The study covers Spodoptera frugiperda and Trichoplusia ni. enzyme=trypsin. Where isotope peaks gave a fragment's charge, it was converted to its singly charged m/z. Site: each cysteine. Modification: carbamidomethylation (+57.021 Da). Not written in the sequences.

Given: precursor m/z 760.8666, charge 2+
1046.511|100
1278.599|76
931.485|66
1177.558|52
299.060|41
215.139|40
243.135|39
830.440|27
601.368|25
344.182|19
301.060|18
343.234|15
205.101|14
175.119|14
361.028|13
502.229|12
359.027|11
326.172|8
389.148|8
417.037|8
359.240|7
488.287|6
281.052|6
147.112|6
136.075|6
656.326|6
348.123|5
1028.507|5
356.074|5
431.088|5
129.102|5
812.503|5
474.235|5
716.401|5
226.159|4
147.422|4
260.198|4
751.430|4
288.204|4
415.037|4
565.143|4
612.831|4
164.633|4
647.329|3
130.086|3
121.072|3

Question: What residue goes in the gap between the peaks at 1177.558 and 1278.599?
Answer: Peak-to-peak difference 101.041; matches threonine (T), residue mass 101.048.

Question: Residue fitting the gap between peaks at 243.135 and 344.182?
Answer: The gap is 101.047, which matches threonine (T), residue mass 101.048.

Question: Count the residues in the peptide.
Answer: 13 residues in total.

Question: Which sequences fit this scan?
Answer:
#1 LETMDTNDLEAIR 0.99

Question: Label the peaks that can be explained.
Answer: y1 175.119, a2 215.139, b2 243.135, y2 288.204, b3-H2O 326.172, b3 344.182, int TMD 348.123, y3 359.240, y4 488.287, y5 601.368, y6 716.401, y7 830.440, y8 931.485, y9-H2O 1028.507, y9 1046.511, y10 1177.558, y11 1278.599